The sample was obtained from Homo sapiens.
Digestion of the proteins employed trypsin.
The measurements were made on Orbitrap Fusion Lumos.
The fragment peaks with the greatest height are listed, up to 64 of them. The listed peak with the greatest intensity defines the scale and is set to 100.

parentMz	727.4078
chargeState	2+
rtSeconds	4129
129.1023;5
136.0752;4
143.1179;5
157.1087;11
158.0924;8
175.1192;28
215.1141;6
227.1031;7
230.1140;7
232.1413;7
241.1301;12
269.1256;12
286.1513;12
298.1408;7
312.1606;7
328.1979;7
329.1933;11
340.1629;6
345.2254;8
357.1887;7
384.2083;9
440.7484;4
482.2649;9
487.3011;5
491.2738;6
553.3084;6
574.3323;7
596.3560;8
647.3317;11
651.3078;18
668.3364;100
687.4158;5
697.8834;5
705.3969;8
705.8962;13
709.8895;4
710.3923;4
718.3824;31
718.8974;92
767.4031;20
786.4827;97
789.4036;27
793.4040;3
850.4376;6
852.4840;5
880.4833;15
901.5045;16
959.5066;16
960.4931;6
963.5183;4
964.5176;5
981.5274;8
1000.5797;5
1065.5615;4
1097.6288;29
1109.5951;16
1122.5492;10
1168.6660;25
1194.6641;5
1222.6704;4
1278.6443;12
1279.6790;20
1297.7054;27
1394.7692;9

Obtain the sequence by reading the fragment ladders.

With m/z 727.4078 and charge 2+, the precursor has a neutral mass of 1452.801 Da.

The y ions, taken from the C-terminus, build up from water plus a proton (19.018):
y1 175.1192: +156.1014 = R
y2 232.1413: +57.0221 = G
y3 345.2254: +113.0841 = L/I
y5 574.3323: +229.1069 = a gap (could be Q + T, in either order)
y6 687.4158: +113.0835 = L/I
y7 786.4827: +99.0669 = V
y8 901.5045: +115.0218 = D
y9 1000.5797: +99.0752 = V
y10 1097.6288: +97.0491 = P
y11 1168.6660: +71.0372 = A
y12 1297.7054: +129.0394 = E
From: last y ion; to: whole peptide (MH+); difference: 156.10 = R

b ladder, starting at 1.007 for a proton, read from the N-terminus:
b2 286.1513: +285.1440 = a gap (could be E + R, or V + W, in either order)
b3 357.1887: +71.0374 = A
b5 553.3084: +196.1197 = a gap (could be P + V, in either order)
b6 668.3364: +115.0280 = D
b7 767.4031: +99.0667 = V
b8 880.4833: +113.0802 = L/I
b9 981.5274: +101.0441 = T
b10 1109.5951: +128.0677 = Q
b11 1222.6704: +113.0753 = L/I
Final b -> MH+ less water: 213.13 = a gap (could be G + R, or N + V, in either order)

Assigned peptide REAPVDVLTQIGR, theoretical mass 1452.805 Da. Telling L from I takes more than these masses.

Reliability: 99%
Peaks accounted for: y1 = 175.1192, y2 = 232.1413, y3 = 345.2254, y5 = 574.3323, y6 = 687.4158, y7 = 786.4827, y8 = 901.5045, y9 = 1000.5797, y10 = 1097.6288, y11 = 1168.6660, y12 = 1297.7054, b2 = 286.1513, b3 = 357.1887, b5 = 553.3084, b6 = 668.3364, b7 = 767.4031, b7 2+ = 384.2083, b8 = 880.4833, b8 2+ = 440.7484, b9 = 981.5274, b9 2+ = 491.2738, b10 = 1109.5951, b11 = 1222.6704, y1-H2O = 157.1087, y1-NH3 = 158.0924, y2-NH3 = 215.1141, y3-NH3 = 328.1979, b2-NH3 = 269.1256, b3-NH3 = 340.1629, b6-NH3 = 651.3078, b9-H2O = 963.5183, b9-NH3 = 964.5176, b9-H2O 2+ = 482.2649, a3 = 329.1933, p-NH3 2+ = 718.8974, int(TQ) = 230.1140, int(EAP) = 298.1408